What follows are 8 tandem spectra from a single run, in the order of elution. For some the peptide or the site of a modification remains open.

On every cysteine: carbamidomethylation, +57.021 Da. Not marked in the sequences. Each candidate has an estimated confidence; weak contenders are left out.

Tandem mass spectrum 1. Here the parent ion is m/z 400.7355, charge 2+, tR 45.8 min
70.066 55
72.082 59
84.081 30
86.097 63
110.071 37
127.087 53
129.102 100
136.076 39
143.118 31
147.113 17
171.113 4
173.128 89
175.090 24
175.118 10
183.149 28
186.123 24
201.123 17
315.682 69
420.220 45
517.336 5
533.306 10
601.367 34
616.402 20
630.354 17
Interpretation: AVPLSASR
Confidence: 0.80
Fragment ions: 70.066 = imm P, 72.082 = imm V, 86.097 = imm L/I, 143.118 = a2, 171.113 = b2, 173.128 = internal LS-28, 175.118 = y1, 201.123 = internal LS, 315.682 = y6^2, 420.220 = y4, 533.306 = y5, 630.354 = y6

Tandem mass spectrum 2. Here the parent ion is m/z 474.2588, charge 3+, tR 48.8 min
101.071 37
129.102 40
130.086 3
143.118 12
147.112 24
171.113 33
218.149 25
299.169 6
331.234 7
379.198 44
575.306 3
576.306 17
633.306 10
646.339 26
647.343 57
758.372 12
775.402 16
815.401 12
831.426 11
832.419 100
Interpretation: (+42.01)-KSFEIQYHKAK
Confidence: 0.75
Fragment ions: 101.071 = imm Q, 129.102 = y1-18, 130.086 = y1-17, 143.118 = a1, 147.112 = y1, 171.113 = b1, 218.149 = y2, 379.198 = b6-18^2, 647.343 = b5, 758.372 = b6-17, 775.402 = b6
Likely co-fragmented peptide: LGQADEIAK (2+, m/z 472.76): 299.169 = b3, 331.234 = y3, 575.306 = y5, 646.339 = y6, 831.426 = y8

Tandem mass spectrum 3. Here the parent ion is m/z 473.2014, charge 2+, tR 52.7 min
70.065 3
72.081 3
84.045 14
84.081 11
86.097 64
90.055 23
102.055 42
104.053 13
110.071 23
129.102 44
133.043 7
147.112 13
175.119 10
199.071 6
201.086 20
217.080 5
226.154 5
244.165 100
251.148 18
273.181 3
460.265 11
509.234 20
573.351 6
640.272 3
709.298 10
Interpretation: HLEEMSEA
Confidence: 0.80
Fragment ions: 84.045 = imm E-18, 86.097 = imm L/I, 90.055 = y1, 102.055 = imm E, 104.053 = imm M, 110.071 = imm H, 199.071 = internal SE-18, 201.086 = y2-18, 217.080 = internal SE, 251.148 = b2, 509.234 = b4, 640.272 = b5, 709.298 = b6-18

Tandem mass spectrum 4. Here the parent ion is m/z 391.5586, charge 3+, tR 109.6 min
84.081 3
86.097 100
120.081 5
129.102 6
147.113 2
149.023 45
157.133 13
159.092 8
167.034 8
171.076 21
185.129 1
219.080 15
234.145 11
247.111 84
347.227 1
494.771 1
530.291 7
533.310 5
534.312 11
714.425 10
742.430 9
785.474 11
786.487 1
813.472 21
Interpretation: LAGDLGLRTEK
Confidence: 0.70
Fragment ions: 84.081 = imm K-17, 86.097 = imm L/I, 129.102 = y1-18, 147.113 = y1, 157.133 = a2, 185.129 = b2, 494.771 = y9^2, 530.291 = y10^2, 533.310 = y4

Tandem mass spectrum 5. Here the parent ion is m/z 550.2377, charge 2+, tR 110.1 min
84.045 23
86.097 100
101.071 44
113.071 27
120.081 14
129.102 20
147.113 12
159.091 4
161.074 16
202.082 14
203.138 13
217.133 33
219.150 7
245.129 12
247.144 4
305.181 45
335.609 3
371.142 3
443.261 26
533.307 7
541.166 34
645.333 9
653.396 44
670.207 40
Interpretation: no peptide assigned

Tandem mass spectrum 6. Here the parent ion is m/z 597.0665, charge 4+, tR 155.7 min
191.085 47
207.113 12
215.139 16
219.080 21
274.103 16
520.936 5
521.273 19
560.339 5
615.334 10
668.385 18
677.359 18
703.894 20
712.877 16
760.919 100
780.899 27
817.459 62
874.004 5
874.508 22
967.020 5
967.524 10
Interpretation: unknown

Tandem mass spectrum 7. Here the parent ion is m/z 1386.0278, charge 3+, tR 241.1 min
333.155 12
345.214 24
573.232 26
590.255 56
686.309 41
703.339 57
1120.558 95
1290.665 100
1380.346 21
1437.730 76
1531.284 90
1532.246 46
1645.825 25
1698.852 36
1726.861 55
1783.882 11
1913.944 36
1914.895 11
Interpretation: ANFADAIYLDPLTHTKIEEVGSANFFGITANNEFVTPK picked at isotope +1
Confidence: 0.90
Theoretical neutral mass: 4154.0637 Da; Stretches of unproven order: A1-F3, A4-A6, Y8-D10, P11-V20, G21-A23, N24-F25, G27-I28, T29-V35, T36-K38
Fragment ions: 333.155 = b3, 345.214 = y3, 573.232 = b6-17, 590.255 = b6, 686.309 = b7-17, 703.339 = b7, 1120.558 = y10, 1290.665 = y12, 1437.730 = y13, 1531.284 = y28^2, 1698.852 = y15, 1726.861 = y31^2, 1913.944 = y18

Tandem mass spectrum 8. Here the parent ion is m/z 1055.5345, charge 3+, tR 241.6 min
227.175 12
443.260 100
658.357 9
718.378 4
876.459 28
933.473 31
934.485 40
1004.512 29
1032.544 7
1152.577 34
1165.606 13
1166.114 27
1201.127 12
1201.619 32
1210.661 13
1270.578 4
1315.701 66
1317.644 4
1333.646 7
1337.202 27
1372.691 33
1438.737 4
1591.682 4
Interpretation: none found

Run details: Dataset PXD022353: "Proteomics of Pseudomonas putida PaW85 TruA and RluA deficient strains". Source species: Pseudomonas putida KT2440. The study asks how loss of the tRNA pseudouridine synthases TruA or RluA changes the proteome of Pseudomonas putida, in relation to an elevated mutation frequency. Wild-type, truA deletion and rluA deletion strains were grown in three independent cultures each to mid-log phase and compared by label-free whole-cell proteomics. Experimental condition: strain: PaW85 (KT2440 isogenic); material: whole cells; genotype: rluA deletion; medium: M9 glucose + casamino acids; time: mid-log phase. The digestion used trypsin. Measured on LTQ Orbitrap XL.